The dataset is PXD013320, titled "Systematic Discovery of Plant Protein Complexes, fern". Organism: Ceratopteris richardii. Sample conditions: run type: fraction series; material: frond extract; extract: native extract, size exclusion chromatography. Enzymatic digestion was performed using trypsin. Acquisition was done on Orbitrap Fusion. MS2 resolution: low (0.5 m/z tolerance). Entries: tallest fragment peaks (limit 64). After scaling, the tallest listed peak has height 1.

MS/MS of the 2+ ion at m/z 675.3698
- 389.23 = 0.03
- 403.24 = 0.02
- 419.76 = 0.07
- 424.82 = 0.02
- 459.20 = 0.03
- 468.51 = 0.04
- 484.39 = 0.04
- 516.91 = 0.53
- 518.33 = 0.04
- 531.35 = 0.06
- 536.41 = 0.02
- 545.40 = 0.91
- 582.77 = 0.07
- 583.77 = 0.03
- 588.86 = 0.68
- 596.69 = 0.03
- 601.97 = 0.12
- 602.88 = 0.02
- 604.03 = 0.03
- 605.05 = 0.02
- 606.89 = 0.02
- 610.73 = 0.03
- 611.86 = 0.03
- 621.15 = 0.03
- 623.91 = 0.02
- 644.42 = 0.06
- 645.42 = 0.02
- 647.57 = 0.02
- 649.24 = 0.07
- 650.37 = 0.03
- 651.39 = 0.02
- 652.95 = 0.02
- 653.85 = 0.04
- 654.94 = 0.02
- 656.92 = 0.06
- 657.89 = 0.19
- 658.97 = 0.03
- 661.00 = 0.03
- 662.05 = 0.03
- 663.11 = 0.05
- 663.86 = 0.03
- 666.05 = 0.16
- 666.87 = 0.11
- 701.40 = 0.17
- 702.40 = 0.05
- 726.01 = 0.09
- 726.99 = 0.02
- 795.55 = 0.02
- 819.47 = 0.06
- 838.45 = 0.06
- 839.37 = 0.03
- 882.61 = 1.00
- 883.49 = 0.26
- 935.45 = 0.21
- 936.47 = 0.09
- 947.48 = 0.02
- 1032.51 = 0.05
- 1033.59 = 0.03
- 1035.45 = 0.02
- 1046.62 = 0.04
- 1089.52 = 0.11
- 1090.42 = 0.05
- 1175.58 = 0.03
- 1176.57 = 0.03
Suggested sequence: FLGPPHGIQVER
Probability correct: 0.99
Formula: C62H96N18O16; Monoisotopic mass: 1348.7252 Da; Backbone bonds with an ion: 11 of 11; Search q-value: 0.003; Precursor neutral mass: 1348.725 Da; Residues whose order the peaks leave open: none
Fragment assignments: 403.24: y(3), 419.76: y(7)++, 516.91: y(9)++, 531.35: y(4), 545.40: y(10)++, 601.97: y(11)++, 644.42: y(5), 645.42: y(5) iso1, 701.40: y(6), 702.40: y(6) iso1, 819.47: b(8), 838.45: y(7), 839.37: y(7) iso1, 935.45: y(8), 936.47: y(8) iso1, 947.48: b(9), 1032.51: y(9), 1033.59: y(9) iso1, 1046.62: b(10), 1089.52: y(10), 1090.42: y(10) iso1, 1175.58: b(11), 1176.57: b(11) iso1